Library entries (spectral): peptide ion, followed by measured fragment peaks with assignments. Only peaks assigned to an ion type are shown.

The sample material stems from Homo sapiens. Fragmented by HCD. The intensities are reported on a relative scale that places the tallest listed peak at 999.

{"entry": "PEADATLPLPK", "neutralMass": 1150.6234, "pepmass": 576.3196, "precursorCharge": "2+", "peaks": {"129.103": [202, "y1-H2O+"], "147.113": [170, "y1+"], "199.108": [772, "a2+"], "226.155": [136, "y2-H2O+"], "227.103": [676, "b2+"], "244.166": [999, "y2+"], "298.141": [170, "b3+"], "454.302": [533, "y4+"], "567.381": [137, "y5+"], "668.440": [153, "y6+"], "854.502": [221, "y8+"], "925.540": [536, "y9+"], "1054.574": [235, "y10+"]}}
Match probability: 0.99

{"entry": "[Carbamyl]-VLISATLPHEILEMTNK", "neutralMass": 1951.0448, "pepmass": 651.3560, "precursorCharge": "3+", "peaks": {"129.102": [344, "y1-H2O+"], "130.086": [92, "y1-NH3+"], "131.081": [71, "y2++"], "143.082": [831, "b1+"], "147.113": [156, "y1+"], "159.076": [70, "int(SA)"], "173.128": [75, "int(IS-CO)"], "187.144": [245, "int(TL-CO)"], "199.180": [245, "int(LI-CO)"], "201.123": [156, "int(IS)"], "207.124": [94, "int(PH-CO)"], "215.138": [98, "int(TL)"], "227.175": [159, "int(LI)"], "235.119": [333, "int(PH)"], "242.113": [306, "int(SAT-H2O)"], "244.129": [119, "y2-NH3+"], "256.166": [999, "b2+"], "260.124": [377, "int(SAT)"], "261.155": [233, "y2+"], "314.207": [85, "int(LIS)"], "362.203": [183, "y3+"], "364.162": [175, "int(PHE)"], "369.249": [94, "b3+"], "373.208": [112, "int(ISAT)"], "477.244": [226, "int(LPHE)"], "493.244": [104, "y4+"], "557.781": [383, "y9++"], "590.329": [197, "int(PHEIL)"], "597.303": [85, "y10-H2O++"], "606.309": [582, "y10++"], "622.286": [107, "y5+"], "719.375": [166, "int(PHEILE)"], "735.369": [215, "y6+"], "792.409": [184, "y14++"], "848.453": [195, "y7+"], "977.500": [226, "y8+"], "1114.555": [166, "y9+"], "1211.608": [783, "y10+"]}}
Match probability: 0.99